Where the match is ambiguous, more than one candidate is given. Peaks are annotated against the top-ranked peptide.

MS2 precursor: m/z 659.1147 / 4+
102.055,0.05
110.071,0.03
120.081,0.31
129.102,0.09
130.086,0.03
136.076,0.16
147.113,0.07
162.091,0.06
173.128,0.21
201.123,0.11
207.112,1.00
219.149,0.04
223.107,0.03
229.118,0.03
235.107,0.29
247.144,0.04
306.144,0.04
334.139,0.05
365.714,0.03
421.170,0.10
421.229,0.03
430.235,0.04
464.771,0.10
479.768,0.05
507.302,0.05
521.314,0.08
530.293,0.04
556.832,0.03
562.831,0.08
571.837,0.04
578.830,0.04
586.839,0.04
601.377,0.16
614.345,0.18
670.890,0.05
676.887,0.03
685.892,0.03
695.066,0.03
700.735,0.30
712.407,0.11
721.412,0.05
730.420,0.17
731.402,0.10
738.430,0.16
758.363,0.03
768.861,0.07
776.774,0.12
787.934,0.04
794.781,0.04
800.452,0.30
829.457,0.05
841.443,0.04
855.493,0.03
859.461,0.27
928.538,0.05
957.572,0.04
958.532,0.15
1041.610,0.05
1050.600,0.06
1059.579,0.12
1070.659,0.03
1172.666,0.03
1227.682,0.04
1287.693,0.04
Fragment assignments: 147.113 is y1 +K, 601.377 is y5, 730.420 is y6 +E, 365.714 is y6++, 859.461 is y7 +E, 430.235 is y7++, 958.532 is y8 +V, 479.768 is y8++, 1059.579 is y9 +T, 530.293 is y9++, 1172.666 is y10 +L, 586.839 is y10++, 1287.693 is y11 +D, 855.493 is y15++, 1050.600 is y18++ +PHR, 700.735 is y18+++, 738.430 is y19+++ +L, 776.774 is y20+++ +D, 800.452 is y21+++ +A, 235.107 is b2 +SF, 306.144 is b3 +A, 421.170 is b4 +D, 731.402 is b13++, 787.934 is b14++ +L, 129.102 is y1-H2O, 130.086 is y1-NH3, 712.407 is y6-H2O, 421.229 is y7-H2O++, 829.457 is b15-H2O++, 207.112 is a2, 173.128 is TV-CO internal, 201.123 is TV internal, 229.118 is DL internal, 334.139 is FAD internal, 102.055 is imm. E, 110.071 is imm. H, 120.081 is imm. F
Top candidate: SFADLPHRPLLVDLTVEEGQRLK - secure, 99%
Mass error: -1.5 ppm; Cleavages seen: 13 of 22; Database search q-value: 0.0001; From protein: Misshapen-like kinase 1 (MINK1, Q8N4C8); Residues: 1156-1178; Measured neutral mass: 2632.430 Da; Order not shown by the fragments: S1-F2, P6-R8, P9-V12, G19-L22

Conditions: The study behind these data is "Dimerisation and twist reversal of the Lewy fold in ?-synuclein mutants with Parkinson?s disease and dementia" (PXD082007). The analysed material came from Homo sapiens. Digestion of the proteins employed trypsin. Ions fragmented via HCD.